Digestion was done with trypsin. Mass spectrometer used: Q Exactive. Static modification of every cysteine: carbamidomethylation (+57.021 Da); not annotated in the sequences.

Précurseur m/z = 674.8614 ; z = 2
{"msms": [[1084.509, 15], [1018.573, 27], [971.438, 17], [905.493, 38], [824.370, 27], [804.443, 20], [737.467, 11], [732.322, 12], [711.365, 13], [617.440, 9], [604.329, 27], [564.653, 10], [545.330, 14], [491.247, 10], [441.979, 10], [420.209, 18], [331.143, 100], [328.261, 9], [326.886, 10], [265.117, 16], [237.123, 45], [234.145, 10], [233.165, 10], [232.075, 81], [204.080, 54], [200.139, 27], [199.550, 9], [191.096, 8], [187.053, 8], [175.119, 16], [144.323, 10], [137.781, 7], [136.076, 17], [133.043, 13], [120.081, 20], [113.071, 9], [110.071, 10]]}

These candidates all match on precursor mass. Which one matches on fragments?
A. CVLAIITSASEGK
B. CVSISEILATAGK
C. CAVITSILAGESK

C, that is, CAVITSILAGESK. How many b and y ions does each candidate match? 3 for A, 0 for B and 9 for C.

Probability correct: 99%
Fragment assignments: 234.145: y2, 420.209: y4, 491.247: y5, 604.329: y6, 804.443: y8, 905.493: y9, 1018.573: y10, 232.075: b2, 331.143: b3, 133.043: a1, 204.080: a2